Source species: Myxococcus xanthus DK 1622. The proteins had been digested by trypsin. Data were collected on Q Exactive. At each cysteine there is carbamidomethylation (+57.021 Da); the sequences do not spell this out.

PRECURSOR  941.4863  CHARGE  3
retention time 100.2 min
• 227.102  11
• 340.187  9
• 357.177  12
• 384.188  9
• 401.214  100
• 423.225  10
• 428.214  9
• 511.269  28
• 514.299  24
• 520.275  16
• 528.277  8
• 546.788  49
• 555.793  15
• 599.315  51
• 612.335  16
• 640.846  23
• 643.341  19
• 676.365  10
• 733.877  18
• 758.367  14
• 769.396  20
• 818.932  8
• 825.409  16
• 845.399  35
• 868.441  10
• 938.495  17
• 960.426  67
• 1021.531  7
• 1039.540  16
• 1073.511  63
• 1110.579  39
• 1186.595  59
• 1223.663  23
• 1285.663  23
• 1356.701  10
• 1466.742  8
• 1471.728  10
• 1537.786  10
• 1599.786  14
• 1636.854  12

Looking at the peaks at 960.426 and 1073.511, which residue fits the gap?
The match is leucine or isoleucine (L/I): gap 113.085, residue mass 113.084.

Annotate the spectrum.
  401.214 y3
  514.299 y4
  643.341 y5
  758.367 y6
  845.399 y7
  960.426 y8
  1073.511 y9
  1186.595 y10
  1285.663 y11
  1356.701 y12
  1471.728 y13
  1599.786 y15
  528.277 b4
  599.315 b5
  825.409 b7
  938.495 b8
  1039.540 b9
  520.275 b9²⁺
  1110.579 b10
  555.793 b10²⁺
  1223.663 b11
  612.335 b11²⁺
  640.846 b12²⁺
  676.365 b13²⁺
  1466.742 b14
  733.877 b14²⁺
  1537.786 b15
  769.396 b15²⁺
  1636.854 b16
  818.932 b16²⁺
  384.188 y3-NH3
  1021.531 b9-H2O
  511.269 b9-H2O²⁺
  546.788 b10-H2O²⁺
  227.102 int PE
  340.187 int PEL
  357.177 int LGAD

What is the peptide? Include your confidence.
REELAPELTALGADAVLLDSDELPER (confidence 99%)

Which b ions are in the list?
b4, b5, b7, b8, b9, b10, b11, b12, b13, b14, b15 and b16.

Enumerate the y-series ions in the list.
y3, y4, y5, y6, y7, y8, y9, y10, y11, y12, y13 and y15.

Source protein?
enoyl-[acyl-carrier-protein] reductase (MXAN_0845, Q1DE16), residues 173 to 198.

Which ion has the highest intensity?
That's y3 at m/z 401.214, in other words the last 3 residues (PER), charge 1+.